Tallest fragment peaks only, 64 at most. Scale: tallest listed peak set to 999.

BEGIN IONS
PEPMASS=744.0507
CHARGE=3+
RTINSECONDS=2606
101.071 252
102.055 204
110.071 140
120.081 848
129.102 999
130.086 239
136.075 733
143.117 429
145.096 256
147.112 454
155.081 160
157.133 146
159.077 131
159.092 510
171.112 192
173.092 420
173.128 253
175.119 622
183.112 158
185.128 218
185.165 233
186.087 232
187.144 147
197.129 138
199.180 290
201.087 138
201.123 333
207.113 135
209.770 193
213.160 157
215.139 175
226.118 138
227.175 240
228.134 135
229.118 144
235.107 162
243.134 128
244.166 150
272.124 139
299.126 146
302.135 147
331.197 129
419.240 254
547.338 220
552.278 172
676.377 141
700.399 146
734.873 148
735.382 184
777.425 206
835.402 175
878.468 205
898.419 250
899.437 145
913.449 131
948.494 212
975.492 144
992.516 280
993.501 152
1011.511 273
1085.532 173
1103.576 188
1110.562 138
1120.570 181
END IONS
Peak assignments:
  175.119 y1 +R
  419.240 y3 +PF
  547.338 y4 +K
  676.377 y5 +E
  777.425 y6 +T
  878.468 y7 +T
  992.516 y8 +N
  1120.570 y9 +Q
  171.112 b2 +GI
  898.419 b7
  1011.511 b8 +L
  1110.562 b9 +V
  975.492 y8-17
  552.278 y9-17^2
  993.501 b8-18
  143.117 a2
  101.071 immonium Q
  102.055 immonium E
  110.071 immonium H
  120.081 immonium F
  159.092 immonium W
Candidates, best first:
* GIWEHQFLVQNTTEKPFR (0.99)
Modifications: none; Elemental formula: C103H152N28O28; Calculated monoisotopic mass: 2229.1331 Da; Precursor mass error: -1.3 ppm; Explained intensity: 38%; Backbone bonds with an ion: 11 of 17; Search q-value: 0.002; Measured neutral mass: 2229.130 Da

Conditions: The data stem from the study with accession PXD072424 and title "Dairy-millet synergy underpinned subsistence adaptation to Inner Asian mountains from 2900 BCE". Sample details: organism: Homo sapiens; material: dental calculus; extract: EDTA demineralization, FASP tryptic digest. Proteolytic enzyme: trypsin. Instrument | Q Exactive HF.